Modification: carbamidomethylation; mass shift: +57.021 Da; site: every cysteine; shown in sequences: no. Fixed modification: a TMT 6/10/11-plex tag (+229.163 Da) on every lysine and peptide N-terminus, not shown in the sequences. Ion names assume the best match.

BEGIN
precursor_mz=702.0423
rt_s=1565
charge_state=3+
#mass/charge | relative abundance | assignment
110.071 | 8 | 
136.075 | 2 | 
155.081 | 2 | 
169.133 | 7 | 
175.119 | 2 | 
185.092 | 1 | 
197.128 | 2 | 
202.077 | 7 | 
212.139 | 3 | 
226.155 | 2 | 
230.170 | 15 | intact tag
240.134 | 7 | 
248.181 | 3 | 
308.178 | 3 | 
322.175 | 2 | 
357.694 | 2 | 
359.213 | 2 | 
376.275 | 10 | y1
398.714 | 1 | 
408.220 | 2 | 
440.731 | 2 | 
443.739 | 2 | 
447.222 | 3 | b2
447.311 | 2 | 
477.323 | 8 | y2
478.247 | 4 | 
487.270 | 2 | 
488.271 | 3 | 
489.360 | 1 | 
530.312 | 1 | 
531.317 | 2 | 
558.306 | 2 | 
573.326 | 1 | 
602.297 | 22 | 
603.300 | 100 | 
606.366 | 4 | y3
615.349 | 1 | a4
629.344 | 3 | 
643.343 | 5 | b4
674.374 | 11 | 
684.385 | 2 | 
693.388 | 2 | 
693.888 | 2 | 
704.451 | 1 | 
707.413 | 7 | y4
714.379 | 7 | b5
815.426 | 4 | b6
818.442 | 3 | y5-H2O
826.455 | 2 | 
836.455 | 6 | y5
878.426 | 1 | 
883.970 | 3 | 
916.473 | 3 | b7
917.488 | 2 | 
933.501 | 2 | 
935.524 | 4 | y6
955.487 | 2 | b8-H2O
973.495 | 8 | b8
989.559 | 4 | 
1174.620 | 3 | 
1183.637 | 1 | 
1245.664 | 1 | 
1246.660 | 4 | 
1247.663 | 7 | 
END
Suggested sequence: GCPVATTGPVVETETK - high
Chemical formula: C85[13C]8H156N20[15N]2O30S
Monoisotopic mass: 2103.1288 Da
Intensity explained: 26%
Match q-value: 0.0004
From protein: OmpA family protein (EU348_05925, A0A411DK60)
Observed mass: 2103.105 Da
Cleavage: one end was not made by the enzyme
Residues whose order the peaks leave open: G1-C2, P3-V4, P9-V10

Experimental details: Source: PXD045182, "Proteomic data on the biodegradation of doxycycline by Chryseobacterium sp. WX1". The sample was sourced from Chryseobacterium sp. P567. Experimental condition: strain: WX1; material: cells; time: 24 h; medium: doxycycline degradation medium. enzyme=trypsin. Recorded with HCD fragmentation (instrument: Orbitrap Exploris 480).